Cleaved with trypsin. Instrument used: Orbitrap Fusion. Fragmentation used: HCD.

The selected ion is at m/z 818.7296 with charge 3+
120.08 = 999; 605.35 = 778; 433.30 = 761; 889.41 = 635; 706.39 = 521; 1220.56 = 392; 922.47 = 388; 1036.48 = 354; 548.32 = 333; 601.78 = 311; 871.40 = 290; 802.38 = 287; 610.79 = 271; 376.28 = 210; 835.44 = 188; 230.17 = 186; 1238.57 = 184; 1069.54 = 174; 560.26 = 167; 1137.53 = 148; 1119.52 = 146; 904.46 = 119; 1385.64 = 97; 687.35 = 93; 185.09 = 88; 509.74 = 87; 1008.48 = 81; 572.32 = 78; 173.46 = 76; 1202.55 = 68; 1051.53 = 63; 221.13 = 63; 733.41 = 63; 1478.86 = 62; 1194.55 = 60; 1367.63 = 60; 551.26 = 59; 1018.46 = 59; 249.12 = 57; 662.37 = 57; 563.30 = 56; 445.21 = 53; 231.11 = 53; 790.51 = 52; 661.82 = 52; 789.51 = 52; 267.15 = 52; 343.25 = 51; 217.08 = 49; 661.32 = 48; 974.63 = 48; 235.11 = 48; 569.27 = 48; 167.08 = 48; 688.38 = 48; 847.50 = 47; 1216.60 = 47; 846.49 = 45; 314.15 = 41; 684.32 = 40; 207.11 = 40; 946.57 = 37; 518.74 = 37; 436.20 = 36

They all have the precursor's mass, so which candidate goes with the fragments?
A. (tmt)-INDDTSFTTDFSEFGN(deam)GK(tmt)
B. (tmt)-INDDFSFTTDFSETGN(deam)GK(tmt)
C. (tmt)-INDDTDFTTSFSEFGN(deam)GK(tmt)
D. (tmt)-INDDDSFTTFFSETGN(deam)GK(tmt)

(tmt)-INDDDSFTTFFSETGN(deam)GK(tmt), option D. A count of matched b and y ions gives 7 for A, 12 for B, 7 for C and 18 for D.

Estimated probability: 0.99
Peak assignments:
m/z 120.08: immonium F
m/z 207.11: int SF-CO
m/z 217.08: int SE
m/z 221.13: int FT-CO
m/z 230.17: intact tag
m/z 231.11: int FT-H2O
m/z 235.11: int SF
m/z 249.12: int FT
m/z 343.25: b1+
m/z 376.28: y1+
m/z 433.30: y2+
m/z 548.32: y3+
m/z 572.32: b3+
m/z 605.35: y4+
m/z 687.35: b4+
m/z 688.38: y5-H2O+
m/z 706.39: y5+
m/z 802.38: b5+
m/z 835.44: y6+
m/z 871.40: b6-H2O+
m/z 889.41: b6+
m/z 904.46: y7-H2O+
m/z 922.47: y7+
m/z 1008.48: a7+
m/z 1018.46: b7-H2O+
m/z 1036.48: b7+
m/z 1051.53: y8-H2O+
m/z 1069.54: y8+
m/z 1119.52: b8-H2O+
m/z 1137.53: b8+
m/z 1216.60: y9+
m/z 1220.56: b9-H2O+
m/z 1238.57: b9+
m/z 1367.63: b10-H2O+
m/z 1385.64: b10+